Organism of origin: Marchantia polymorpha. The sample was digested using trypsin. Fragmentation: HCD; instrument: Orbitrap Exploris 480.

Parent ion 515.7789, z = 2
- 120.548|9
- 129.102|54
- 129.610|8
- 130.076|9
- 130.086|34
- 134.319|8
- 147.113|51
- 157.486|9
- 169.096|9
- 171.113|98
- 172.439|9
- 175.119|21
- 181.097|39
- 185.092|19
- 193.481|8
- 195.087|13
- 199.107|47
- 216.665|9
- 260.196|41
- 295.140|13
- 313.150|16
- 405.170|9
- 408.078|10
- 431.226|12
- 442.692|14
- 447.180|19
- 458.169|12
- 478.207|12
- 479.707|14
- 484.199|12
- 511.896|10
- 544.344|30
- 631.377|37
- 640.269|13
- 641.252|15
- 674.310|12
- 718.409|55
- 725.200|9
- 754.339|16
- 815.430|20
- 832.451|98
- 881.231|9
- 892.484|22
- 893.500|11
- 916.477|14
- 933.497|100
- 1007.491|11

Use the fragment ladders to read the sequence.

Precursor (2+) at m/z 515.7789: neutral mass 1029.543 Da.

y ions: C-terminus first, starting mass water plus a proton (19.018):
y1 147.113: +128.095 = K
y2 260.196: +113.083 = L/I
y 544.344: +284.148 = a gap, perhaps Q + R
y 631.377: +87.033 = S
y 718.409: +87.032 = S
y 832.451: +114.042 = N
y 933.497: +101.046 = T
Mass difference, last y ion to MH+: 97.05 = P

In the b series, reading runs from the N-terminus and begins at a proton (1.007):
b2 199.107: +198.100 = a gap, perhaps P + T
b3 313.150: +114.043 = N

From these steps alone: PTNSS[284.148 Da]LK. L = Leu or Ile.

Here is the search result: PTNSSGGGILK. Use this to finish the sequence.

The gap of 284.148 is GGGI, calculated 284.148.
Calculated mass 1029.545 Da; observed 1029.543 Da.

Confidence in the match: 0.99
Assigned peaks: y(1) at 147.113 | y(2) at 260.196 | y(6) at 544.344 | y(7) at 631.377 | y(8) at 718.409 | y(9) at 832.451 | y(10) at 933.497 | b(2) at 199.107 | b(3) at 313.150 | y(1)-H2O at 129.102 | y(1)-NH3 at 130.086 | y(9)-NH3 at 815.430 | y(10)-NH3 at 916.477 | b(2)-H2O at 181.097 | b(3)-H2O at 295.140 | b(8)-H2O at 640.269 | b(8)-NH3 at 641.252 | b(9)-NH3 at 754.339 | a(2) at 171.113